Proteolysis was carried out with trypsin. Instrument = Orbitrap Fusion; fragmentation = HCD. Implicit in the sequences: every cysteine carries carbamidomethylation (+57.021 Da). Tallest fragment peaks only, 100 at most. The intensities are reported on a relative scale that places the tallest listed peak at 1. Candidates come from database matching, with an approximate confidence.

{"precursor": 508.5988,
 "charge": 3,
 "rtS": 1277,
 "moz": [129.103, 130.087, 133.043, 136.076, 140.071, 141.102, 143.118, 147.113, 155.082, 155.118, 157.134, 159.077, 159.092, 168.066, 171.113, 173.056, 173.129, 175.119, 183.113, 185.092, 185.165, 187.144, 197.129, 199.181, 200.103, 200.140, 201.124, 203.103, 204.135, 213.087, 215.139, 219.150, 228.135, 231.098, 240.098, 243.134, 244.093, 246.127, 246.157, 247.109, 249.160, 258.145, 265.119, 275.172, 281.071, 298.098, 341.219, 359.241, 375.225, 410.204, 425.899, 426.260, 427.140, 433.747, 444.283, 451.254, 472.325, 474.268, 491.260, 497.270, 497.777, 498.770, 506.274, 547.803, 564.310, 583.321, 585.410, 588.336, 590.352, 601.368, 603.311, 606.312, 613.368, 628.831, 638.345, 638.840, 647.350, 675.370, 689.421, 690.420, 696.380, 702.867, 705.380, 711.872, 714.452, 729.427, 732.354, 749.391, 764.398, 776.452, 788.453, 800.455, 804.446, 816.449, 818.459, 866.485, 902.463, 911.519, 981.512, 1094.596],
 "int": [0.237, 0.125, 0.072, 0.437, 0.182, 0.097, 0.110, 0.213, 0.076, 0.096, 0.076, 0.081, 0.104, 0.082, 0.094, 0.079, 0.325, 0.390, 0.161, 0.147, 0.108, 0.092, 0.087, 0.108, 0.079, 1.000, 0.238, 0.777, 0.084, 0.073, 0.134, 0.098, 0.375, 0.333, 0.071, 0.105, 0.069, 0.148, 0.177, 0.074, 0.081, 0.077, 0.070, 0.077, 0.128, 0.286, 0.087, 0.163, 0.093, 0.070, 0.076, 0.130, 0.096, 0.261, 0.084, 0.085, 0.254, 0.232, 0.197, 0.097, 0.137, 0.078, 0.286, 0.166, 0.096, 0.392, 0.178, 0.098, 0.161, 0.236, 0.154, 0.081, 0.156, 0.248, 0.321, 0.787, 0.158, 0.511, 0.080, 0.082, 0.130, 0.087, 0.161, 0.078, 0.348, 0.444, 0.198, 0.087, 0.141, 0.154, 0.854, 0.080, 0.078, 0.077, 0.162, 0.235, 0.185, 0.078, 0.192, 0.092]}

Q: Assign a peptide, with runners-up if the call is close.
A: TEQALDHQELIAR (confident, 99%)

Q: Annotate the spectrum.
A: y11-17(2+) (638.840); a2 (203.103); y6 (729.427); y10(2+) (583.321); y1 (175.119); b2 (231.098); y11-18(2+) (638.345); y7(2+) (433.747); y4 (472.325); y5 (601.368); y7 (866.485); y8(2+) (491.260); y8 (981.512); y2 (246.157); y9(2+) (547.803); y3 (359.241); y11(2+) (647.350); y9 (1094.596); y12-18(2+) (702.867); y12(2+) (711.872); b2-18 (213.087)

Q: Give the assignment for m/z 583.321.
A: m/z 583.321 is identified as y10(2+), representing the last 10 residues (ALDHQELIAR), charge 2+.